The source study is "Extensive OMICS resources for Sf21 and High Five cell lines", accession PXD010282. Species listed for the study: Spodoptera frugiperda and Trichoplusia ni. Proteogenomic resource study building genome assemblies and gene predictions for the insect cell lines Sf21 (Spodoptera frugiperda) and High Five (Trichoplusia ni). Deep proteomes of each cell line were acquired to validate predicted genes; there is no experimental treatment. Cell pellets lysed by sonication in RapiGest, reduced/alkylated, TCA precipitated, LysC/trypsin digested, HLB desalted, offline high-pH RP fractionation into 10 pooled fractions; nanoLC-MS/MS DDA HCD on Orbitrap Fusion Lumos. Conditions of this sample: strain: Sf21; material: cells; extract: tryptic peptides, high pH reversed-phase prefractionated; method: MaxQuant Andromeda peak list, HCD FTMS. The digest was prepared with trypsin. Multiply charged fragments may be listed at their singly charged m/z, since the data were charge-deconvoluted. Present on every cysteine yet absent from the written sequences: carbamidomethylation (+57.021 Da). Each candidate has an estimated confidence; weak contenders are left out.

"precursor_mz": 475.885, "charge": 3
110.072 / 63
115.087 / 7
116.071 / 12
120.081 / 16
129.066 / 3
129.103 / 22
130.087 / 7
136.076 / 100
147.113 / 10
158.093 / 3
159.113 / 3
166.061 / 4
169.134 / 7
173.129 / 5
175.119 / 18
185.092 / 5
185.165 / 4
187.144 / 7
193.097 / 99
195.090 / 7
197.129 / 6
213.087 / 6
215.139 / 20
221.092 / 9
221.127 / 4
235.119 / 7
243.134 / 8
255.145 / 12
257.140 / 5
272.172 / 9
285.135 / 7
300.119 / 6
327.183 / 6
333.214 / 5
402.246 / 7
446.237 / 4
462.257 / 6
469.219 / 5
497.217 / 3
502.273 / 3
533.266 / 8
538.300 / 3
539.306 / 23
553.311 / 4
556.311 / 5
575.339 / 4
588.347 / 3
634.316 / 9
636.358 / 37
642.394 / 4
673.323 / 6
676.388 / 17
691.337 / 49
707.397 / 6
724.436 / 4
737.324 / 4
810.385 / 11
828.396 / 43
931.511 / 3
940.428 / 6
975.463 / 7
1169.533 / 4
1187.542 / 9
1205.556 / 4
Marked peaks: y1 at 175.12, y2 at 272.17, y4 at 446.24, y5 at 533.27, y6 at 634.32, y7 at 691.34, y8 at 828.40, y9 at 975.46, y11 at 1205.56, b2 at 221.09, y1-NH3 at 158.09, y2-NH3 at 255.15, y7-H2O at 673.32, y8-H2O at 810.39, y11-H2O at 1187.54, a2 at 193.10, SP internal at 185.09, HG internal at 195.09, FH-CO internal at 257.14, FH internal at 285.14, imm. H at 110.07, imm. F at 120.08, imm. Y at 136.08
Possible sequences:
* GYETFHGTSSSPR	confident
PTMs: none | Chemical formula: C61H88N18O22 | Bonds covered: 9 of 12 | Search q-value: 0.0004 | Precursor neutral mass: 1424.633 Da | Order not fixed by the main ion series: G1-Y2, E3-T4